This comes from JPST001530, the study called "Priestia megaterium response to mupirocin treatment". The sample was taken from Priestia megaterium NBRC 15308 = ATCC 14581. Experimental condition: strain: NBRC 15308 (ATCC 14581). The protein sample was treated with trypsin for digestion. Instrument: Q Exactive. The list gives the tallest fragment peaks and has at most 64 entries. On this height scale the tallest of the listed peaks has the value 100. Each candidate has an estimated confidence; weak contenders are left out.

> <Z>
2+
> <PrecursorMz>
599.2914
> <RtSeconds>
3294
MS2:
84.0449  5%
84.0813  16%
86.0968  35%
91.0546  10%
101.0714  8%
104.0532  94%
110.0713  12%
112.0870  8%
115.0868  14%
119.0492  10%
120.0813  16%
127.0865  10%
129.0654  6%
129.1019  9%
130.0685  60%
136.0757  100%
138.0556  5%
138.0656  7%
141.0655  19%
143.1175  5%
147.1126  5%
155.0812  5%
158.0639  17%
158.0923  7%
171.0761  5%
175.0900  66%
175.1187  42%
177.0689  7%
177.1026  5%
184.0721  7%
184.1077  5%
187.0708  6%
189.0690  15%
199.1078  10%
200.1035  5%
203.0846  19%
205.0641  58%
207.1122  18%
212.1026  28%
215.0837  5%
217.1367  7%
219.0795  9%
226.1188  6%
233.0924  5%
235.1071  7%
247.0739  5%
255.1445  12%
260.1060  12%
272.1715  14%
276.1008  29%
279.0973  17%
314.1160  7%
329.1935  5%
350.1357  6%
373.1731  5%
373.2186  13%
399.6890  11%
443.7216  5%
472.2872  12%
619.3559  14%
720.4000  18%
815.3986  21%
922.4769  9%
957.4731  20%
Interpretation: M[Oxidation]GAAMTFVTPR, probability 0.80 / MGAAM[Oxidation]TFVTPR, probability 0.20
Protein match: DEAD-box ATP-dependent RNA helicase CshA (cshA, A0A0B6AW52); Location: 337-347; Taxon: Priestia megaterium; Precursor neutral mass: 1196.568 Da
Peak labels (top candidate): y1 = 175.1187, y2 = 272.1715, y3 = 373.2186, y4 = 472.2872, y5 = 619.3559, y6 = 720.4000, y8 = 922.4769, b2 = 205.0641, b3 = 276.1008, y1-NH3 = 158.0923, y2-NH3 = 255.1445, b2-CH4SO = 141.0655, b3-CH4SO = 212.1026, a2 = 177.0689, int. GAA = 200.1035, immonium M = 104.0532, immonium R-NH3 = 112.0870, immonium F = 120.0813